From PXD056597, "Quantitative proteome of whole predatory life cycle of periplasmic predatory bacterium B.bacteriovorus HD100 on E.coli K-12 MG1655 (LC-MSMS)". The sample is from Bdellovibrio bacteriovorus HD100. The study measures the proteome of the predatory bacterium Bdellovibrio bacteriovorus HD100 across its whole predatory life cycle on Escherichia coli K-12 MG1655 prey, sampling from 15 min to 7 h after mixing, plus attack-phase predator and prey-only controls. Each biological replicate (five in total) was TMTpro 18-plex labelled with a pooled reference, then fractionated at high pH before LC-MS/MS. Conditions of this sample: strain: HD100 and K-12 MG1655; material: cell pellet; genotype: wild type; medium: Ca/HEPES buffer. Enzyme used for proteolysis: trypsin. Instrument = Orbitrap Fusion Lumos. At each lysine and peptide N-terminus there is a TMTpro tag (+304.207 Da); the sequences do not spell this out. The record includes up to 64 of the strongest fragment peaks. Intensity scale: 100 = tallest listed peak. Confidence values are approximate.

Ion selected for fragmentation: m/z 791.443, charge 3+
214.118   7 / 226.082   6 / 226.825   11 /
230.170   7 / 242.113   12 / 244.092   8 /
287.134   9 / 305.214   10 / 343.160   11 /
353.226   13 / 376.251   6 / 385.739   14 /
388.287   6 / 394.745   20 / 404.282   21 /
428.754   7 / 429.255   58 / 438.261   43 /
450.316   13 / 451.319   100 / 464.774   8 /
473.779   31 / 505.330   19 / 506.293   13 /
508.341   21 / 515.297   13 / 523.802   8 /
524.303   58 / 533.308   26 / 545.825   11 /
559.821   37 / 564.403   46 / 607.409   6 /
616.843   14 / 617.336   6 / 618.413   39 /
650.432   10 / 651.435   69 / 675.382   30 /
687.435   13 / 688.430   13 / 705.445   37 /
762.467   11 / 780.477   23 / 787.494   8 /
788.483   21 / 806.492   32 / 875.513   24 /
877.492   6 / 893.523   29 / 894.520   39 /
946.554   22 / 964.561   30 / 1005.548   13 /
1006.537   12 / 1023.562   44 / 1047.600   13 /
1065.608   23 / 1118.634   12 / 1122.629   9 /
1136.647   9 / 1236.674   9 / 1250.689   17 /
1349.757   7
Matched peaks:
ion	m/z
y1+ +K	451.32
y2+ +L	564.40
y3+ +S	651.44
y4+ +E	780.48
y5+ +N	894.52
y6+ +E	1023.56
y7+ +V	1122.63
y8+ +N	1236.67
b1+ +V	404.28
b2+ +T	505.33
b3+ +L	618.41
b4+ +S	705.45
b5+ +T	806.49
b6+ +S	893.52
b7+ +A	964.56
b8+ +T	1065.61
b9+ +A	1136.65
b10+ +N	1250.69
b11+ +V	1349.76
y4-H2O+	762.47
y5-NH3+	877.49
y6-H2O+	1005.55
y6-NH3+	1006.54
b4-H2O+	687.44
b5-H2O+	788.48
b6-H2O+	875.51
b7-H2O+	946.55
b8-H2O+	1047.60
b9-H2O+	1118.63
int(NV)	214.12
int(EN-H2O)	226.08
int(EN)	244.09
int(TAN)	287.13
int(NVE)	343.16
whole tag	305.21
Putative peptide: VTLSTSATANVENESLK, 0.99
Chemical formula: C89[13C]14H176N22[15N]4O36; Theoretical neutral mass: 2371.3092 Da; Backbone bonds with an ion: 16 of 16; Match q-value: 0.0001; Order taken from the database: none